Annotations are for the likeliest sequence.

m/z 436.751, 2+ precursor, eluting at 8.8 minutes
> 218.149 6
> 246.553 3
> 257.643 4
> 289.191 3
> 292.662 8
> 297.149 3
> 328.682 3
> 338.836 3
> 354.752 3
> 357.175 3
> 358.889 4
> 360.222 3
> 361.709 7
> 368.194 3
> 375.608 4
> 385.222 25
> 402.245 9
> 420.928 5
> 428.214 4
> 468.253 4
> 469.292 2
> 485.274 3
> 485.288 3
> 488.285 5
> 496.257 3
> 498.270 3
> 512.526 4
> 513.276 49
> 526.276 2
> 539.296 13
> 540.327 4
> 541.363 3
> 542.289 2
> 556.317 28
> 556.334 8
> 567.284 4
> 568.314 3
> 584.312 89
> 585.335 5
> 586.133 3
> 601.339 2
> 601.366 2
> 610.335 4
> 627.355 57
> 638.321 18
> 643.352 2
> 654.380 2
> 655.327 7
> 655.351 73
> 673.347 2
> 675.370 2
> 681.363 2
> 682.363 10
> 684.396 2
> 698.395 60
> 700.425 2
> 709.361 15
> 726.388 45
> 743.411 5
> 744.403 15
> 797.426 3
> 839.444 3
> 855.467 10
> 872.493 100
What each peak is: y2 +AK at 218.15, y3 +A at 289.19, y4 +A at 360.22, y5 +Q at 488.29, y6 +L at 601.37, b3 +RDL at 385.22, b4 +Q at 513.28, b5 +A at 584.31, b5++ at 292.66, b6 +A at 655.35, b7 +A at 726.39, y7-H2O at 698.40, b3-NH3 at 368.19, b4-NH3 at 496.26, b5-NH3 at 567.28, b6-NH3 at 638.32, b7-NH3 at 709.36, a5 at 556.32, a6 at 627.36, parent at 872.49, internal DLQ at 357.18, internal DLQA at 428.21
ID: RDLQAAAK - confident
Elemental formula: C36H65N13O12; Calculated mass: 871.4876 Da; Cleavages seen: 6 of 7; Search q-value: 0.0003; Protein: Fumarylpyruvate hydrolase (CCNA_03682, A0A0H3CE09); Position in protein: 114-121; Measured neutral mass: 871.487 Da; Stretches of unproven order: R1-D2

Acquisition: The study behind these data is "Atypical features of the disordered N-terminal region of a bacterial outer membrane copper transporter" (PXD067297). The sample derives from Caulobacter vibrioides NA1000. Recorded for this sample: strain: NA1000; medium: PYE. The digesting enzyme was trypsin. Acquisition instrument: timsTOF Pro.